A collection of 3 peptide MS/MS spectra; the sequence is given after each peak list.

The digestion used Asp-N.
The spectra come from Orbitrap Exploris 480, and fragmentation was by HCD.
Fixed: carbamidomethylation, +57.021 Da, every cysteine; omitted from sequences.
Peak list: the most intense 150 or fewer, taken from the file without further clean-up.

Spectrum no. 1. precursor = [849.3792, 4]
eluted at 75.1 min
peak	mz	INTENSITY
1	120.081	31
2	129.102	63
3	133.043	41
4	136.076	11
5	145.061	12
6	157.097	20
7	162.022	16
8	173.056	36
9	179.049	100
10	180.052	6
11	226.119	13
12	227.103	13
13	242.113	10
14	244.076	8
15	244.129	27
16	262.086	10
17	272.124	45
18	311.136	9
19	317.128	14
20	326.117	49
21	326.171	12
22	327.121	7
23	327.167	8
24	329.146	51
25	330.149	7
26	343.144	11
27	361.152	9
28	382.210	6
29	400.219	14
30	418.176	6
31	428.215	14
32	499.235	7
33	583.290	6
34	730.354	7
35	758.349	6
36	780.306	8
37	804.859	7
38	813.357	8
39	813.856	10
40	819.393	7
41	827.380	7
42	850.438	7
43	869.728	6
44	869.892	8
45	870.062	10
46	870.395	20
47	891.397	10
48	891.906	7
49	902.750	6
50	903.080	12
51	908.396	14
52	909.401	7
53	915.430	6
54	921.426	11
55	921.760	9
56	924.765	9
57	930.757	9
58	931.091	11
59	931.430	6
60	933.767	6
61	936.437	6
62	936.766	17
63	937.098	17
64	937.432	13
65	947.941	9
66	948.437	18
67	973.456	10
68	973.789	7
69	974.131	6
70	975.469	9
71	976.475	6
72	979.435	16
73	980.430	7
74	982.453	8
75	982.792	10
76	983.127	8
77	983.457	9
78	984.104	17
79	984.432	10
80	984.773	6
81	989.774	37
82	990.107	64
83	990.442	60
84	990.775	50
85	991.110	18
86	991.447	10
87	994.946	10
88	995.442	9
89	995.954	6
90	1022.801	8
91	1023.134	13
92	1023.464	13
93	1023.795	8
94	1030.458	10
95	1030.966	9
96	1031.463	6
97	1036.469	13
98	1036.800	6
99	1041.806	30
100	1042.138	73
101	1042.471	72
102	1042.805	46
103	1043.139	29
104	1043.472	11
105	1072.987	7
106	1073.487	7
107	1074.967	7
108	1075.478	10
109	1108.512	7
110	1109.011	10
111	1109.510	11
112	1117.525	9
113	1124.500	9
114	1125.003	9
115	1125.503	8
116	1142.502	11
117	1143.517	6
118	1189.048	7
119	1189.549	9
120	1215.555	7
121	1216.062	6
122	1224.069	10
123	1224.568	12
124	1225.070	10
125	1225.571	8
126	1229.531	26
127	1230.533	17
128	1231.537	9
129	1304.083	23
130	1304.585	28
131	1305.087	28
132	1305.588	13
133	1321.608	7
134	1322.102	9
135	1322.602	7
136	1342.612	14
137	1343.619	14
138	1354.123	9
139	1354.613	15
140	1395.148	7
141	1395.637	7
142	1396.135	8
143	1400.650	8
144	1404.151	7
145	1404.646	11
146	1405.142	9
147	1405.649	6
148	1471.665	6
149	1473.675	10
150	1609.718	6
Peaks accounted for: 179.049 (y1) | 1042.138 (y26+++ isotope) | 1042.471 (y26+++ 2nd isotope) | 990.107 (y24+++ isotope) | 129.102 (int. GV-CO) | 990.442 (y24+++ 2nd isotope) | 329.146 (b4) | 990.775 (y24+++ 3rd isotope) | 326.117 (y2) | 1042.805 (y26+++ 3rd isotope) | 272.124 (b3) | 133.043 (imm(C(cam))) | 989.774 (y24+++) | 173.056 (b2) | 120.081 (imm(F)) | 1041.806 (y26+++) | 1305.087 (y21++ 2nd isotope) | 1304.585 (y21++ isotope) | 244.129 (a3) | 1229.531 (y10) | 1304.083 (y21++) | 870.395 (y21+++ 2nd isotope) | 157.097 (int. GV) | 936.766 (y23+++ isotope) | 1230.533 (y10 isotope) | 937.098 (y23+++ 2nd isotope) | 979.435 (y8) | 1342.612 (y11) | 400.219 (a5) | 908.396 (y7) | 317.128 (int. GVC) | 428.215 (b5) | 1343.619 (y11 isotope) | 1305.588 (y21++ 3rd isotope) | 1023.134 (y25+++ isotope) | 1023.464 (y25+++ 2nd isotope) | 937.432 (y23+++ 3rd isotope) | 145.061 (a2) | 1224.568 (y20++ isotope) | 903.080 (y22+++ isotope) | 136.076 (imm(Y)) | 1404.646 (y23++ isotope) | 1142.502 (y9) | 343.144 (int. VCT-H2O) | 1075.478 (y17++ isotope) | 1225.070 (y20++ 2nd isotope) | 994.946 (y16++) | 1224.069 (y20++) | 262.086 (int. CT) | 870.062 (y21+++ isotope) | 1231.537 (y10 2nd isotope) | 995.442 (y16++ isotope) | 1405.142 (y23++ 2nd isotope) | 311.136 (b4-H2O) | 1125.003 (y18++ isotope) | 361.152 (int. VCT) | 1124.500 (y18++) | 780.306 (y6) | 1023.795 (y25+++ 3rd isotope) | 1225.571 (y20++ 3rd isotope) | 1125.503 (y18++ 2nd isotope) | 1022.801 (y25+++) | 244.076 (int. CT-H2O) | 1395.148 (y23-H2O++) | 330.149 (b4 isotope) | 1074.967 (y17++) | 909.401 (y7 isotope) | 804.859 (y13++) | 1404.151 (y23++) | 980.430 (y8 isotope) | 327.121 (y2 isotope) | 827.380 (b15-H2O++) | 1405.649 (y23++ 3rd isotope) | 418.176 (int. GVCT) | 902.750 (y22+++) | 180.052 (y1 isotope) | 936.437 (y23+++) | 869.728 (y21+++) | 1471.665 (y12)
Proposed peptides: {"DGVGVCTVCAKVCHKDHEISYAKYGSFFC": "near certain, 99%"}
Theoretical neutral mass: 3393.5039 Da; Neutral mass: 3393.488 Da

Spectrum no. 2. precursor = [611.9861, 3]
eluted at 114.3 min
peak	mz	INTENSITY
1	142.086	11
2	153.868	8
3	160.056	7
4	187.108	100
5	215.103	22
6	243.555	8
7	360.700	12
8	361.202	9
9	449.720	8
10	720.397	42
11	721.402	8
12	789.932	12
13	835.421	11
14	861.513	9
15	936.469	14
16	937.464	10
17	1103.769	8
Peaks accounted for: 187.108 (a2) | 720.397 (y6) | 215.103 (b2) | 936.469 (y8) | 360.700 (y6++) | 835.421 (y7) | 361.202 (y6++ isotope) | 721.402 (y6 isotope)
Proposed peptides: {"DVAGLLSEITDPESFLK": "very likely, 90%"}
Theoretical neutral mass: 1832.9408 Da; Neutral mass: 1832.936 Da

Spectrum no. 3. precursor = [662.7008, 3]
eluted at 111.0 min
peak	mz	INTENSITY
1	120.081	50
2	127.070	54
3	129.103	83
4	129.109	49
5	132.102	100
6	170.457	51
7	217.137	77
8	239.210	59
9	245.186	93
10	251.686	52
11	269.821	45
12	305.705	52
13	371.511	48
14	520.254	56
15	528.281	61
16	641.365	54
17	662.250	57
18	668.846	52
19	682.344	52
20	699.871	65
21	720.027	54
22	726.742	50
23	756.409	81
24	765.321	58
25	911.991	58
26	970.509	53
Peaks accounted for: 132.102 (y1) | 245.186 (y2) | 756.409 (b14++) | 699.871 (b13++) | 528.281 (b5) | 641.365 (b6)
Proposed peptides: {"DKGNLLLTGDKDQLVMLL": "very likely, 90%"}
Theoretical neutral mass: 1985.0867 Da; Neutral mass: 1985.081 Da